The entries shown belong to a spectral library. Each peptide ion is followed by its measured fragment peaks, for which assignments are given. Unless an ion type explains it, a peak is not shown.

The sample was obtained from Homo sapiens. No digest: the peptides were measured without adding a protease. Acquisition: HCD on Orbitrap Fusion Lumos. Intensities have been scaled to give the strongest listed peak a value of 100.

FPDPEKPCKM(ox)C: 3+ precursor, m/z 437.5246
120.081 100 F immonium
217.133 6 a(2)
299.113 5 y(5)(2+)
355.198 7 internal PEK
360.155 7 b(3)
388.502 12 y(10)(3+)
476.209 55 y(8)(2+)
533.722 10 y(9)(2+)
582.248 12 y(10)(2+)
597.220 27 y(5)
725.315 13 y(6)
854.362 7 y(7)
951.410 40 y(8)
1066.436 5 y(9)
Match confidence: 99%

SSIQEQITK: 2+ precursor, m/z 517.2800
129.102 50 y(1)-H2O
130.086 12 y(1)-NH3
147.077 18 a(2)
147.113 33 y(1)
175.071 16 b(2)
248.161 13 y(2)
270.145 21 b(3)-H2O
361.245 9 y(3)
430.248 15 y(7)(2+)
472.277 10 y(4)-NH3
489.304 9 y(4)
508.277 9 p-H2O(2+)
618.347 50 y(5)
729.374 50 y(6)-NH3
746.405 100 y(6)
859.489 44 y(7)
Match confidence: 99%

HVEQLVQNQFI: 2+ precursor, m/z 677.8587
110.071 12 H immonium
120.081 93 F immonium
132.102 11 y(1)
209.140 12 a(2)
237.134 27 b(2)
279.170 34 y(2)
353.698 17 b(6)(2+)
371.166 16 internal QNQ
474.749 14 b(8)(2+)
494.238 27 b(4)
530.266 11 b(9)-NH3(2+)
538.778 34 b(9)(2+)
607.321 76 b(5)
612.310 11 b(10)(2+)
689.358 11 b(6)-NH3
706.389 100 b(6)
834.447 59 b(7)
948.488 22 b(8)
1059.526 13 b(9)-NH3
1076.546 54 b(9)
Match confidence: 99%

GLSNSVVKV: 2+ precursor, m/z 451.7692
118.086 8 y(1)
143.118 100 a(2)
171.113 26 b(2)
228.171 12 y(2)-H2O
229.155 5 y(2)-NH3
246.181 42 y(2)
258.145 6 b(3)
271.104 7 internal SNS-H2O
289.114 6 internal SNS
301.151 5 internal NSV
345.250 17 y(3)
388.184 12 internal SNSV
444.317 7 y(4)
531.351 13 y(5)
639.346 6 b(7)-H2O
645.392 11 y(6)
715.400 8 y(7)-NH3
732.425 65 y(7)
Match confidence: 99%

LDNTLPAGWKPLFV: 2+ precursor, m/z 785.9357
120.081 16 F immonium
159.092 4 W immonium
198.087 7 internal NT-H2O
211.144 10 internal LP
216.098 6 internal NT
226.118 8 internal PAG
229.119 5 b(2)
265.154 8 y(2)
313.115 7 internal DNT-H2O
315.182 7 internal WK
331.124 9 internal DNT
343.160 8 b(3)
412.196 22 internal PAGW
416.214 8 a(4)
426.198 38 b(4)-H2O
444.209 26 b(4)
475.292 11 y(4)
486.310 5 internal KPLF
529.299 9 a(5)
539.286 11 b(5)-H2O
540.294 44 internal PAGWK
557.296 8 b(5)
603.388 14 y(5)
950.483 5 b(9)-H2O
1014.576 100 y(9)
Match confidence: 99%